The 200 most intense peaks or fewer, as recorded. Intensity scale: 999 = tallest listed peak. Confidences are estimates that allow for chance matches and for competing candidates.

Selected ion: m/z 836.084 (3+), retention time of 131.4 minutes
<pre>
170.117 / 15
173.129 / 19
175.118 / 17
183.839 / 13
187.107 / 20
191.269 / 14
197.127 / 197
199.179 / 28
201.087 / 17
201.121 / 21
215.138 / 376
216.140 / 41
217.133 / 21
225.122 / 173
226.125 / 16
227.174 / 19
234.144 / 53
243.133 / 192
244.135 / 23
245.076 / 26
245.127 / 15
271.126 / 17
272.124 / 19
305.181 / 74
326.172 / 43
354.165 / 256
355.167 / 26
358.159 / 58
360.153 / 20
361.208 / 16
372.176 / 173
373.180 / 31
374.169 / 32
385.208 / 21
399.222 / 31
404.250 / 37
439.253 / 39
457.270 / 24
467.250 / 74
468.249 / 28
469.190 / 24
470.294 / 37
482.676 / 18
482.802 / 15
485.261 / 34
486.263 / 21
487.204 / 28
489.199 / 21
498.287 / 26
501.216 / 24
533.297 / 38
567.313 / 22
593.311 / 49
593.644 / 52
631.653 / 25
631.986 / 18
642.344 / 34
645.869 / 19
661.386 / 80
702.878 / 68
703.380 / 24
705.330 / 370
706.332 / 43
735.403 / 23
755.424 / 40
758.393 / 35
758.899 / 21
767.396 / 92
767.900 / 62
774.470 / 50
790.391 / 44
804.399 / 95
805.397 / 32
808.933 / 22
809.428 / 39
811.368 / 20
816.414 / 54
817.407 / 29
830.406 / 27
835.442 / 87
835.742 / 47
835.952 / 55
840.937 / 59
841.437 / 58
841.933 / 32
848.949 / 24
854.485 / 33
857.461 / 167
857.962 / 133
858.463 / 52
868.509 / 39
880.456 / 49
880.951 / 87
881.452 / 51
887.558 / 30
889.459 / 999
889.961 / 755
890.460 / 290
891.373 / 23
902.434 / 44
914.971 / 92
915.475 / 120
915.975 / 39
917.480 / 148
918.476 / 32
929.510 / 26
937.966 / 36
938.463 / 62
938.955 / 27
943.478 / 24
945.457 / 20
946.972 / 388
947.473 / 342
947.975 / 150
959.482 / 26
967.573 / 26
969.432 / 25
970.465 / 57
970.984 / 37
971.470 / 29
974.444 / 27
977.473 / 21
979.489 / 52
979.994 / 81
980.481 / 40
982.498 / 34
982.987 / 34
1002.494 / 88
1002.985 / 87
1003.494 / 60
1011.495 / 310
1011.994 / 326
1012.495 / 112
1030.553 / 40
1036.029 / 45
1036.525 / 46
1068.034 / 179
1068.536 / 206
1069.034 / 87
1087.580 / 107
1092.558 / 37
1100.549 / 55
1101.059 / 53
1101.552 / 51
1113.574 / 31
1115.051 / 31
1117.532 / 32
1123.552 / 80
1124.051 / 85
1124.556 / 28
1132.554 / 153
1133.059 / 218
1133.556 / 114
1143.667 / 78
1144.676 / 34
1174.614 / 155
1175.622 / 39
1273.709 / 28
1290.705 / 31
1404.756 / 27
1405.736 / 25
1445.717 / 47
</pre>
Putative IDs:
1. EIELEDPFENM[+15.9949]GAQLIKEVASK (almost certain, 99%)
Calculated monoisotopic mass: 2505.2309 Da; Explained intensity: 72%; Bond coverage: 17 of 21; Source protein: Chaperonin GroEL (groL, C0CXN0); Taxon: [Clostridium] asparagiforme; Neutral mass: 2505.230 Da; Order not shown by the fragments: E1-I2, G12-Q14, S21-K22
Fragment ions:
199.179: int LI-CO
215.138: a2
216.140: a2 M+1
217.133: int PF-CO
225.122: b2-H2O
226.125: b2-H2O M+1
227.174: int LI
234.144: y2
243.133: b2
244.135: b2 M+1
245.076: int ED
245.127: int PF
305.181: y3
354.165: b3-H2O
355.167: b3-H2O M+1
358.159: int LED
360.153: int DPF
372.176: b3
373.180: b3 M+1
374.169: int PFE
404.250: y4
467.250: b4-H2O
468.249: b4-H2O M+1
470.294: int IKEV
485.261: b4
486.263: b4 M+1
487.204: int ELED
489.199: int EDPF
533.297: y5
661.386: y6
702.878: y13++
703.380: y13++ M+1
735.403: y14-CH4SO++
758.393: y14-H2O++
758.899: y14-H2O++ M+1
767.396: y14++
767.900: y14++ M+1
774.470: y7
808.933: y15-CH4SO++
809.428: y15-CH4SO++ M+1
830.406: p-NH3+++
840.937: y15++
841.437: y15++ M+1
841.933: y15++ M+2
857.461: y16-CH4SO++
857.962: y16-CH4SO++ M+1
858.463: y16-CH4SO++ M+2
880.456: y16-H2O++
880.951: y16-NH3++
881.452: y16-NH3++ M+1
887.558: y8
889.459: y16++
889.961: y16++ M+1
890.460: y16++ M+2
914.971: y17-CH4SO++
915.475: y17-CH4SO++ M+1
915.975: y17-CH4SO++ M+2
937.966: y17-H2O++
938.463: y17-NH3++
946.972: y17++
947.473: y17++ M+1
947.975: y17++ M+2
979.489: y18-CH4SO++
979.994: y18-CH4SO++ M+1
1002.494: y18-H2O++
1011.495: y18++
1011.994: y18++ M+1
1012.495: y18++ M+2
1036.029: y19-CH4SO++
1036.525: y19-CH4SO++ M+1
1068.034: y19++
1068.536: y19++ M+1
1069.034: y19++ M+2
1123.552: y20-H2O++
1124.051: y20-H2O++ M+1
1124.556: y20-H2O++ M+2
1132.554: y20++
1133.059: y20++ M+1
1133.556: y20++ M+2
1143.667: y11
1144.676: y11 M+1
1290.705: y12
1404.756: y13

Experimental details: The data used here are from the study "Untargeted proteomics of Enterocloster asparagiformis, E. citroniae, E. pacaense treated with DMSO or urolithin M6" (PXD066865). Experimental condition: material: cell lysate; treatment: vehicle (DMSO); time: 4 h. The protease here was trypsin. Spectra from Orbitrap Fusion.